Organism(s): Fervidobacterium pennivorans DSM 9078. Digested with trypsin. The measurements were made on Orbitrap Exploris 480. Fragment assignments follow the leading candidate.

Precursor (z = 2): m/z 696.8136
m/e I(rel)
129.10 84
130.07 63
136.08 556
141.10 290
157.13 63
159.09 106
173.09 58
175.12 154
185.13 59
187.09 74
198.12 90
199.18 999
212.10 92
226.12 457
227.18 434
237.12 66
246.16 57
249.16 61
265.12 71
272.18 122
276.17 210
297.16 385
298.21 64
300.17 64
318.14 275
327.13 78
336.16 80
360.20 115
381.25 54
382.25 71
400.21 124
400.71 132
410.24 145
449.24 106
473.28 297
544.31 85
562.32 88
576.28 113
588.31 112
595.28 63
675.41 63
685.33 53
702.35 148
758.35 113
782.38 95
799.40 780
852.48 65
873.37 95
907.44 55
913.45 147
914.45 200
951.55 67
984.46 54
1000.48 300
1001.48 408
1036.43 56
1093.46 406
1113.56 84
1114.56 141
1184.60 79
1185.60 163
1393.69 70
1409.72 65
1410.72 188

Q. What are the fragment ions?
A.
y1: 175.12
y2: 276.17
y5: 595.28
y6: 758.35
y7: 873.37
y8: 1036.43
y9: 1093.46
b2: 300.17
a2: 272.18
Y immonium: 136.08
W immonium: 159.09

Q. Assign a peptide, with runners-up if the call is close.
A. LWGYDYFGDTR - high, 99%
Probable co-eluting peptide: LIATYLPQALSNPNDLNAR [z=3] - b2 227.18, y2 246.16, b3 298.21, y3 360.20, y4 473.28, b5 562.32, y5 588.31, y6 702.35, y7 799.40, y8 913.45, y9 1000.48, y10 1113.56, y11 1184.60